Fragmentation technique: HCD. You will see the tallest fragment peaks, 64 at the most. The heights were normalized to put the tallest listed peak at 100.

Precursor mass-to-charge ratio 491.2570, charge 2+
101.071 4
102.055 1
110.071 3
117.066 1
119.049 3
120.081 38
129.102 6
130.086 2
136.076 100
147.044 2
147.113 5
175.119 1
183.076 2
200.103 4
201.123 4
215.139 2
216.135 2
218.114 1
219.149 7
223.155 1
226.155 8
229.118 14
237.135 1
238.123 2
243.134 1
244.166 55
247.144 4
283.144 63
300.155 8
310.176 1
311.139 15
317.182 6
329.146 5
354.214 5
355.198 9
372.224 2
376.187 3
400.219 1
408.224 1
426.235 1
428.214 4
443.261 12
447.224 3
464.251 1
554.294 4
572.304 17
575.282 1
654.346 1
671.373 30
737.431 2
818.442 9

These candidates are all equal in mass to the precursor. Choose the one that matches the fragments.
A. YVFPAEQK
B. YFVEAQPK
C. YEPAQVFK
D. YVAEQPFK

B, YFVEAQPK.

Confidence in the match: 99%
Peak identities:
101.071 immonium Q
102.055 immonium E
120.081 immonium F
129.102 y1-H2O
130.086 y1-NH3
136.076 immonium Y
147.113 y1
200.103 AQ internal
201.123 VE-CO internal
219.149 FV-CO internal
226.155 y2-H2O
229.118 VE internal
244.166 y2
247.144 FV internal
283.144 a2
300.155 VEA internal
311.139 b2
329.146 EAQ internal
354.214 y3-H2O
355.198 y3-NH3
372.224 y3
376.187 FVE internal
426.235 y4-NH3
428.214 VEAQ internal
443.261 y4
447.224 FVEA internal
554.294 y5-H2O
572.304 y5
654.346 y6-NH3
671.373 y6
818.442 y7